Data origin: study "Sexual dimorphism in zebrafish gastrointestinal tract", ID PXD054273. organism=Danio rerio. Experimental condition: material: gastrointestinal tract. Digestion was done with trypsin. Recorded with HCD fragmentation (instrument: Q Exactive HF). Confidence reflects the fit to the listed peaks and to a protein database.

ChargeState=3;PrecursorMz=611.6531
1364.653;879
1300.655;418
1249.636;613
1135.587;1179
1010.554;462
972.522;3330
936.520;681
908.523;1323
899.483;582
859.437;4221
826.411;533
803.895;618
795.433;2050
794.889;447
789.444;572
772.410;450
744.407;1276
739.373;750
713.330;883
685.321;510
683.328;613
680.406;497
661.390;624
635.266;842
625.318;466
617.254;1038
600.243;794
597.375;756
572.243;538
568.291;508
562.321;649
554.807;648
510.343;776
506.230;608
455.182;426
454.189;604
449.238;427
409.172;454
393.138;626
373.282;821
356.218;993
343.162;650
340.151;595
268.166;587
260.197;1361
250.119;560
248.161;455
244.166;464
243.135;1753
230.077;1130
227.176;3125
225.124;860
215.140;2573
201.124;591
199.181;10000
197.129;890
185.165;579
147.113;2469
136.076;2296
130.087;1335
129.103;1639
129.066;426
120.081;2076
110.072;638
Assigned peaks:
110.072 → imm. H
129.103 → y1-18
130.087 → y1-17
136.076 → imm. Y
147.113 → y1
199.181 → a2
215.140 → internal IE-28
225.124 → internal IE-18
227.176 → b2
230.077 → internal DN
243.135 → internal IE
260.197 → y2
343.162 → internal LDN
356.218 → b3
373.282 → y3
393.138 → internal DNY
506.230 → internal LDNY
510.343 → y4
568.291 → y9^2
597.375 → y5
625.318 → y10^2
680.406 → y6-64
739.373 → y12^2
744.407 → y6
794.889 → y13-18^2
795.433 → y7-64
803.895 → y13^2
859.437 → y7
908.523 → y8-64
972.522 → y8
1135.587 → y9
1249.636 → y10
1300.655 → y11-64
1364.653 → y11
Potential peptides:
#1 IIELDNYIN(deam)M(ox)SHIIK: almost certain
Calculated mass: 1831.9390 Da; Precursor error: -0.8 ppm; Explained intensity: 73%; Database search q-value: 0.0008; Order not fixed by the main ion series: none